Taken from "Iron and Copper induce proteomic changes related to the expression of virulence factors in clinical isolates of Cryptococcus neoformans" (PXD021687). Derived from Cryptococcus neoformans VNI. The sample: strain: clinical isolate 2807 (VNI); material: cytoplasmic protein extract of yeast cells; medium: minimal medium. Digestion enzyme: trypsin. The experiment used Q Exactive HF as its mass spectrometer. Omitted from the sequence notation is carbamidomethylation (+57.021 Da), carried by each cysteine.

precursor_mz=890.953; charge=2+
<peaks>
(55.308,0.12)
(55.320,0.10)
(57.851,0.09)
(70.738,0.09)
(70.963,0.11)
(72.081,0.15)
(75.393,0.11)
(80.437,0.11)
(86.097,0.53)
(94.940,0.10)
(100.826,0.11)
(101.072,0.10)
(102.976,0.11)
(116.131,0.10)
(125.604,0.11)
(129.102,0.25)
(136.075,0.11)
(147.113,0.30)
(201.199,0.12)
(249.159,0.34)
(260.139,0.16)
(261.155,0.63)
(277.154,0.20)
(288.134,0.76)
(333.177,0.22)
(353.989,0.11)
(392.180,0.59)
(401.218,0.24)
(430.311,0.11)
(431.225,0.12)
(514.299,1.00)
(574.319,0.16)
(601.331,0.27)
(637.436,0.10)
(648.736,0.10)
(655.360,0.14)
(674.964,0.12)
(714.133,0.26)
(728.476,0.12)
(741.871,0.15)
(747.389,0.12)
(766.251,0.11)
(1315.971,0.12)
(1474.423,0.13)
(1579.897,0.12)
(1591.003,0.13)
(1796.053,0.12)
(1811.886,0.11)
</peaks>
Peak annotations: 147.113 -> y1 | 261.155 -> y2 | 514.299 -> y5 | 601.331 -> y6 | 747.389 -> y14(2+) | 288.134 -> b2 | 401.218 -> b3 | 129.102 -> y1-H2O | 260.139 -> a2 | 72.081 -> V immonium | 86.097 -> L/I immonium | 101.072 -> Q immonium
Proposed sequence: TWLSNIEQHASPGVNK (high, 90%)
PTMs: none | Formula: C78H121N23O25 | Share of listed intensity explained: 47% | Bonds covered: 6 of 15 | Protein: GTP-binding protein ypt2 (CNAG_02817, J9VKC4) | Protein positions: 105-120 | Species: Cryptococcus neoformans | Residues whose order the peaks leave open: T1-W2, S4-A10, P12-V14